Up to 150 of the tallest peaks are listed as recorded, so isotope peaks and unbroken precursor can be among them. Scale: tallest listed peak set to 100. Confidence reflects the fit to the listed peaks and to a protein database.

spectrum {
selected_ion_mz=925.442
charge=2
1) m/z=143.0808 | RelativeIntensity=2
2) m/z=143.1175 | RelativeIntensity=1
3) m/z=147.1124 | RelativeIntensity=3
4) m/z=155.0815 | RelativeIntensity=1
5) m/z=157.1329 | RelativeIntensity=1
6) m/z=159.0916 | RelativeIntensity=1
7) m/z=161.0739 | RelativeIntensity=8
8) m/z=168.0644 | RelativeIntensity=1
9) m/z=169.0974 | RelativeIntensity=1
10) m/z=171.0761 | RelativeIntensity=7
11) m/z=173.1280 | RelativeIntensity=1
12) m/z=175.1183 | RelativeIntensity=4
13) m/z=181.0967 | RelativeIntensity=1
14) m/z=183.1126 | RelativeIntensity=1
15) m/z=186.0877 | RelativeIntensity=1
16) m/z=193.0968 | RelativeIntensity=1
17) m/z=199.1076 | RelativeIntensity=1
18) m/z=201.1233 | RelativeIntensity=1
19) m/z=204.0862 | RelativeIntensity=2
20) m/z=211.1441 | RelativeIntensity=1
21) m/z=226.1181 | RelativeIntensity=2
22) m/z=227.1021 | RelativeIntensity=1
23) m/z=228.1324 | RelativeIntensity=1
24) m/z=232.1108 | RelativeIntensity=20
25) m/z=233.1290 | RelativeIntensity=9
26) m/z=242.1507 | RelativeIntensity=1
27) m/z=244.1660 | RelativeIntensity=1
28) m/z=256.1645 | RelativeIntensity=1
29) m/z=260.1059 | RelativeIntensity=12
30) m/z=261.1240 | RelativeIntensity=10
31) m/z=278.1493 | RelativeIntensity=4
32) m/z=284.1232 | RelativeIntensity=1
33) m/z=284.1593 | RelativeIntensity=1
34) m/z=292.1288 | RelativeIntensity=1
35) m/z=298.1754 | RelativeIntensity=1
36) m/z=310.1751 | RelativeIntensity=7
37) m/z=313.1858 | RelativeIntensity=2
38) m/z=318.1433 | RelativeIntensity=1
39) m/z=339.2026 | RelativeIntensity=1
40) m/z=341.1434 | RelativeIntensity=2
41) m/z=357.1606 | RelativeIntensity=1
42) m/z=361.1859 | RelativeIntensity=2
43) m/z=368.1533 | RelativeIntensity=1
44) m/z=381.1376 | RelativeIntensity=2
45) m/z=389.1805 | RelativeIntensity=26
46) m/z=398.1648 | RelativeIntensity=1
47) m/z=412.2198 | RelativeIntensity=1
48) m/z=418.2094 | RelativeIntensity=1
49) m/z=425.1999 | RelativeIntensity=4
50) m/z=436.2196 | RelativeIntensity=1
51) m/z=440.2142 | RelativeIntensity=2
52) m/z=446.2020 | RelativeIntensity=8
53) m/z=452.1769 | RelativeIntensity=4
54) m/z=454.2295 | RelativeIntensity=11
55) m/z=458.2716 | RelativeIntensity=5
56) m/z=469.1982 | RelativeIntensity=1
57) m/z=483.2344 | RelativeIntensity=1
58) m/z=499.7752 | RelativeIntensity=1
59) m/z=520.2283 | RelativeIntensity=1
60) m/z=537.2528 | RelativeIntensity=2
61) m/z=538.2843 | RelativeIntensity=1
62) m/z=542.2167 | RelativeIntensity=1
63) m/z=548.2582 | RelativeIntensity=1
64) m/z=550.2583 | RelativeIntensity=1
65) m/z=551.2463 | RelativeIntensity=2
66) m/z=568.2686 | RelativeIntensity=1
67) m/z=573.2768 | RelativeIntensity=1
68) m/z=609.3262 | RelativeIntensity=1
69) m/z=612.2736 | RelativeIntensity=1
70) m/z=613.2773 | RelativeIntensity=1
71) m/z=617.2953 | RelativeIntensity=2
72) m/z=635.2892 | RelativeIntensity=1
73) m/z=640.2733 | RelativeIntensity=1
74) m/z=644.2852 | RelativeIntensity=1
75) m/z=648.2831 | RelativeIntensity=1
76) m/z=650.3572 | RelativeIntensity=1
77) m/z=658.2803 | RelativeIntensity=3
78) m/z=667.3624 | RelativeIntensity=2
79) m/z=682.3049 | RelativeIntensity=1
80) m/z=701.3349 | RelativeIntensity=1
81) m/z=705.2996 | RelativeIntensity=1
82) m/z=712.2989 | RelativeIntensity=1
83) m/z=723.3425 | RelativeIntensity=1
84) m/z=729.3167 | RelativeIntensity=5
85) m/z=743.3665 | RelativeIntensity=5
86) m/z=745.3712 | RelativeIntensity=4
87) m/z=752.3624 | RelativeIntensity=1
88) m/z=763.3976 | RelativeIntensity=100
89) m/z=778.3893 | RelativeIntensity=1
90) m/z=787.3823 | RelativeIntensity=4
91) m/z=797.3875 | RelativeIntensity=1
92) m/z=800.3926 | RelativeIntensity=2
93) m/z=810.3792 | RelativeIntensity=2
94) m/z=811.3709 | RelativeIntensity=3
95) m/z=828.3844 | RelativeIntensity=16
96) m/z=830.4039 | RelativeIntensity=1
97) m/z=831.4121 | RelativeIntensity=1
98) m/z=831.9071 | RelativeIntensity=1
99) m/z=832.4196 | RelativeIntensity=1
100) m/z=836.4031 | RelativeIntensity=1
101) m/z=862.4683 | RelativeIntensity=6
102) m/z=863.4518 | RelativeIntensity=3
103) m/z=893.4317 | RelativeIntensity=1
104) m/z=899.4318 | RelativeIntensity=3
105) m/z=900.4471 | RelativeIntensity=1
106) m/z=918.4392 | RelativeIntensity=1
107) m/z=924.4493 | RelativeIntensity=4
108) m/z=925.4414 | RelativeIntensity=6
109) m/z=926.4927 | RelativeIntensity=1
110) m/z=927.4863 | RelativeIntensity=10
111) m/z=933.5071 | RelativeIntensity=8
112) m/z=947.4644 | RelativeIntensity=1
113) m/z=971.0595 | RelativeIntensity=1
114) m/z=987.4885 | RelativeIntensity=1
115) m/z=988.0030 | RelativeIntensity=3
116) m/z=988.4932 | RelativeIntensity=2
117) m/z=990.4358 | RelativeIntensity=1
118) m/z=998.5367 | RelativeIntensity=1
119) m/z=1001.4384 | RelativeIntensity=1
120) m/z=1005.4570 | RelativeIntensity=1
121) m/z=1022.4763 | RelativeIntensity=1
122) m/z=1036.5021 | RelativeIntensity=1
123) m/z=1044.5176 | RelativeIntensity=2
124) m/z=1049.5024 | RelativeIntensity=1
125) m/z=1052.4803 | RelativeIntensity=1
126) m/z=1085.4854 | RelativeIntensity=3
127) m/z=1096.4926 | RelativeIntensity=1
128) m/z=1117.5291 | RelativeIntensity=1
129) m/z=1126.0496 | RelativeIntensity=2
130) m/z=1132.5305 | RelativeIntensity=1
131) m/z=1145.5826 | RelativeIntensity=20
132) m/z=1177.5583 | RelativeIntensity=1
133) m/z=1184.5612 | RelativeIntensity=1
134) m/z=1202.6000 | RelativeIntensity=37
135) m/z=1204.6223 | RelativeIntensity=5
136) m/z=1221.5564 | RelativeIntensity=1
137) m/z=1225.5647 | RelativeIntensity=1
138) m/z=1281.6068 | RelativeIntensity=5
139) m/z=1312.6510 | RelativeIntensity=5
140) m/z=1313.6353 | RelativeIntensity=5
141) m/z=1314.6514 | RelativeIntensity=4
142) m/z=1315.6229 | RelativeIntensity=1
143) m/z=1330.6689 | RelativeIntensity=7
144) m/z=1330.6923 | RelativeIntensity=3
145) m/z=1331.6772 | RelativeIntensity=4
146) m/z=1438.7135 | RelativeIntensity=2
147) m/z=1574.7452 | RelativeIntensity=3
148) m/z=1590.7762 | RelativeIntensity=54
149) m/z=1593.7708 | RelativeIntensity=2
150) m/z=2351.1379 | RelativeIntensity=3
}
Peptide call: [+57.0215]-MAPYQGPDAVPGALDYK (confidence 90%)
Mods: carbamidomethylation on the N-terminus | Theoretical neutral mass: 1848.8716 Da | Explained intensity: 67% | Species: Homo sapiens | Measured neutral mass: 1848.869 Da | Order not shown by the fragments: P7-D8, P11-G12
Labelled peaks: 147.11 -> y1; 155.08 -> internal GP; 161.07 -> a1; 169.10 -> internal AP; 186.09 -> internal QG; 226.12 -> internal PGA; 232.11 -> a2; 233.13 -> internal PY-CO; 242.15 -> internal GAL; 260.11 -> b2; 261.12 -> internal PY; 284.12 -> internal PDA; 292.13 -> internal YQ; 310.18 -> y2; 339.20 -> internal PGAL; 341.14 -> internal GPDA; 357.16 -> b3; 389.18 -> internal PYQ; 398.16 -> internal QGPD; 425.20 -> y3; 446.20 -> internal PYQG; 454.23 -> internal PGALD; 520.23 -> b4; 538.28 -> y4; 609.33 -> y5; 617.30 -> internal PGALDY; 648.28 -> b5; 658.28 -> internal PYQGPD; 705.30 -> b6; 763.40 -> y7; 787.38 -> y15-NH3++; 831.41 -> y16++; 831.91 -> y16++ iso1; 862.47 -> y8; 925.44 -> precursor++; 933.51 -> y9; 1145.58 -> y11; 1202.60 -> y12; 1312.65 -> y13-H2O; 1313.64 -> y13-NH3; 1330.67 -> y13; 1331.68 -> y13 iso1; 1590.78 -> y15

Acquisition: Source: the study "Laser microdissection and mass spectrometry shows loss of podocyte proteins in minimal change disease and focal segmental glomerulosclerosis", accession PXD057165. The sample was sourced from Homo sapiens. Experimental condition: material: kidney glomeruli (laser-microdissected, FFPE biopsy); clinical group: membranous nephropathy. Proteins were proteolysed with trypsin. Instrument used: Q Exactive.